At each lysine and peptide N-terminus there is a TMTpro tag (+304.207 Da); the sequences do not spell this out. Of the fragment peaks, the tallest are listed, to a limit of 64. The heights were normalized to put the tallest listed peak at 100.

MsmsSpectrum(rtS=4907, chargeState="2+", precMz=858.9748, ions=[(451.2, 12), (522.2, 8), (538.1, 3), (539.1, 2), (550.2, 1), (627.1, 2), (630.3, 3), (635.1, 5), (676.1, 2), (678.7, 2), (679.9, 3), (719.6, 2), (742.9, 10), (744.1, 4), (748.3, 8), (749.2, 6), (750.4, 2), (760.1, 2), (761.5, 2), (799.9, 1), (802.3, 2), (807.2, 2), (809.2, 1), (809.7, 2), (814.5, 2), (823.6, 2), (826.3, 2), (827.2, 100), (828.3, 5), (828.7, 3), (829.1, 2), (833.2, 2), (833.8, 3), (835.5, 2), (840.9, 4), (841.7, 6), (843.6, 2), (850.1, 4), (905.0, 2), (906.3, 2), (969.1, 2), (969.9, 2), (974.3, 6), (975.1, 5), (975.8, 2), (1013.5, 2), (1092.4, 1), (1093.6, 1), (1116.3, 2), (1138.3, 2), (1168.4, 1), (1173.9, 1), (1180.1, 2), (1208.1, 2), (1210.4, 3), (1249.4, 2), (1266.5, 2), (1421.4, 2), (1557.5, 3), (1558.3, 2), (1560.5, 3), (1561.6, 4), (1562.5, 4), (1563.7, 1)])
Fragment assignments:
451.2 → y1
538.1 → y2
748.3 → y4
974.3 → y6
742.9 → b3
1266.5 → b8
1249.4 → b8-NH3
744.1 → b3 13C
Likeliest peptide: M[Oxidation]QYPEPISK (confidence 85%); alternatively none of these (confidence 15%)
PTMs: oxidation on M1 | Molecular formula: C65[13C]14H127N13[15N]4O22S | Calculated mass: 1715.9413 Da | Explained intensity: 16% | Order taken from the database: M1-Y3, P4-E5, P6-I7

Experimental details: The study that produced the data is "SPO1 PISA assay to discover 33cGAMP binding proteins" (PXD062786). Derived from Bacillus phage SPO1. Sample details: material: phage-infected cell lysate; extract: soluble protein after heat treatment (PISA); multiplexed conditions: buffer control, 3′3′-cGAMP 200 µM, 3′3′-cGG 200 µM; heat gradient 48–58 °C. The digesting enzyme was trypsin. Instrument: Orbitrap Eclipse, CID. MS2 resolution: low (0.5 m/z tolerance).